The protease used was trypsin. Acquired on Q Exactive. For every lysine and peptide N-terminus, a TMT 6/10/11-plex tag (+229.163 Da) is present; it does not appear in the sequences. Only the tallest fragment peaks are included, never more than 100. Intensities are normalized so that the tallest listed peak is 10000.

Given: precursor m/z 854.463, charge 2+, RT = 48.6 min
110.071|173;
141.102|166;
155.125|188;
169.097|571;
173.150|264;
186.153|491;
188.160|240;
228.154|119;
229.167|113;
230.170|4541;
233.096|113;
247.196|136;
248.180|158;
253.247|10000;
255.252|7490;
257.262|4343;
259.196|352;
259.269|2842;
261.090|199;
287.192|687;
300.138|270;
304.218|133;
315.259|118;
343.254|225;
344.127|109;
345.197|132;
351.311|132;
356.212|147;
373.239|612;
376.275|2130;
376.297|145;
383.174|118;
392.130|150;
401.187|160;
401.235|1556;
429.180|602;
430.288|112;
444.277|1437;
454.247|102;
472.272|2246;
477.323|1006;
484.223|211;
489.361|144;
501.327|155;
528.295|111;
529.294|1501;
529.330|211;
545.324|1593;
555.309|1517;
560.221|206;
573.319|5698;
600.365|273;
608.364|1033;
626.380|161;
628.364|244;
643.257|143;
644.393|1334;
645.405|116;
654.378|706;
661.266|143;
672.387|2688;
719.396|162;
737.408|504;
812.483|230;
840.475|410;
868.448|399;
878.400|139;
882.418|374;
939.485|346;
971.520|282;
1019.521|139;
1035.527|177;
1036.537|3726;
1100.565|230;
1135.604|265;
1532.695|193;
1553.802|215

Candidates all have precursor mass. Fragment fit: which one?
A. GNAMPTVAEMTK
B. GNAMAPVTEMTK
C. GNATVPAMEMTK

GNATVPAMEMTK, choice C. b and y ions matched: 9 for A, 9 for B and 16 for C.

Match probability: 0.99
Labelled peaks:
573.319,b4+
230.170,tag ion
1036.537,y7+
672.387,b5+
472.272,b3+
376.275,y1+
545.324,a4+
401.235,b2+
555.309,b4-H2O+
444.277,a3+
644.393,a5+
608.364,y3+
477.323,y2+
654.378,b5-H2O+
287.192,b1+
373.239,a2+
429.180,internal PAME
737.408,y4+
840.475,b7+
868.448,y5+
259.196,a1+
939.485,y6+
971.520,b8+
300.138,internal PAM
1135.604,y8+
1100.565,b9+
812.483,a7+
560.221,internal PAMEM
719.396,y4-H2O+
392.130,internal MEM
661.266,internal PAMEMT